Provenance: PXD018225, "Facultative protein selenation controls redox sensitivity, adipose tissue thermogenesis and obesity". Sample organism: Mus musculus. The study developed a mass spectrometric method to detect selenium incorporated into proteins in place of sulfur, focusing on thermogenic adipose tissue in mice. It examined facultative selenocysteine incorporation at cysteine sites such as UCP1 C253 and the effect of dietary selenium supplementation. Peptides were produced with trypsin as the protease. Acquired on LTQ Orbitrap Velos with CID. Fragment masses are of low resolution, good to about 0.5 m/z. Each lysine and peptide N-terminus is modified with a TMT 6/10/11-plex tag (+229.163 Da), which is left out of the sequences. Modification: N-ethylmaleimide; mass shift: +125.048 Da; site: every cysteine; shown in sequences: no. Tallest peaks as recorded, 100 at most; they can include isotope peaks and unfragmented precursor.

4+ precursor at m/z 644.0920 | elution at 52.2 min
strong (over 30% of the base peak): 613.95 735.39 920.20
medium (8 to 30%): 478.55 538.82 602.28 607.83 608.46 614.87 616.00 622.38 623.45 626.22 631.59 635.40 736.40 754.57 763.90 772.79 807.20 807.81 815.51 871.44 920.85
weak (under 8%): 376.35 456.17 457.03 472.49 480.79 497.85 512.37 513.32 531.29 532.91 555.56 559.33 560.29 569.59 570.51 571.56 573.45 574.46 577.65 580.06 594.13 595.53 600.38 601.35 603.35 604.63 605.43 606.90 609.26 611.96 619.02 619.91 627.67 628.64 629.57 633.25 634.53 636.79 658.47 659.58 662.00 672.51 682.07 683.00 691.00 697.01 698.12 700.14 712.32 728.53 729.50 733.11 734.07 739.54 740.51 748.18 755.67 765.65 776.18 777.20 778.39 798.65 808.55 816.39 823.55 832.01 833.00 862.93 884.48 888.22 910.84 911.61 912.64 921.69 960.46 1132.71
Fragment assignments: 626.22 is y10 2+, 763.90 is y12 2+ +YL, 807.81 is y13 2+ +S, 538.82 is y13 3+, 920.20 is y15 2+ +PQ, 622.38 is b4, 735.39 is b5 +L, 960.46 is b7 +PQ, 920.85 is b14 2+, 613.95 is y15 3+ or b14 3+, 871.44 is y7 or y14 2+, 623.45 is b4 M+1, 736.40 is b5 M+1
Candidates: {"AGTYLPQSYLIHEHMVITDR": "99%"}
PTMs: only the fixed ones; Formula: C113[13C]4H182N29[15N]O33S; Bond coverage: 6 of 19; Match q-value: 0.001; Precursor neutral mass: 2572.339 Da